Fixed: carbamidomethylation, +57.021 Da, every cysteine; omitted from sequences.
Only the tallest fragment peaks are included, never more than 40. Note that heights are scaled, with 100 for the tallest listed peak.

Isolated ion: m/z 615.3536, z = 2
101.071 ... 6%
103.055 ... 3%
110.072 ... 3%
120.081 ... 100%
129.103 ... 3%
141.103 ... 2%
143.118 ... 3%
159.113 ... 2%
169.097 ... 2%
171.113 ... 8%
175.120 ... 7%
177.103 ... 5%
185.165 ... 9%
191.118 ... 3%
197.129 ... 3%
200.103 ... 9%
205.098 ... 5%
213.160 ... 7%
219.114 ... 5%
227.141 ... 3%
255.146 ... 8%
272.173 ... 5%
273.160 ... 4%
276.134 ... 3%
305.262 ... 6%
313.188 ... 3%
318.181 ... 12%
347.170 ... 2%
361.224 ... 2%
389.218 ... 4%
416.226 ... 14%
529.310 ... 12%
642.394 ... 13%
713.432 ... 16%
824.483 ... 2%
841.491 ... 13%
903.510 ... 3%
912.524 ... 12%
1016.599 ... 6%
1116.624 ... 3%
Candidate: LGFAQALLGSPR
Confidence in the match: 99%
Modified residues: none; Molecular formula: C56H92N16O15; Precursor mass error: -0.1 ppm; Explained intensity: 83%; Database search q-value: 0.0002; Species: Cupriavidus necator; Observed mass: 1228.693 Da; Order not fixed by the main ion series: G9-S10
Fragment assignments: 175.120 = y1; 272.173 = y2; 416.226 = y4; 529.310 = y5; 642.394 = y6; 713.432 = y7; 841.491 = y8; 912.524 = y9; 1116.624 = y11; 171.113 = b2; 318.181 = b3; 389.218 = b4; 255.146 = y2-NH3; 313.188 = y6-NH3^2; 143.118 = a2; 361.224 = a4; 177.103 = int GF-CO; 191.118 = int FA-CO; 200.103 = int AQ; 205.098 = int GF; 219.114 = int FA; 276.134 = int GFA; 347.170 = int FAQ; 101.071 = immonium Q; 120.081 = immonium F

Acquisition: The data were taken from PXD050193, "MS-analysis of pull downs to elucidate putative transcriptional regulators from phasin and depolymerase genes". Sample organism: Cupriavidus necator H16. Sample conditions: strain: Re2058/pCB113 (derived from H16); material: promoter pull-down eluate from crude protein extract; medium: mineral salts medium with canola oil and urea; treatment: promoter DNA pull-down. Digest: trypsin. Instrument used: Q Exactive HF. The peak lists were processed by MaxQuant, which moves fragments of known charge to their 1+ m/z.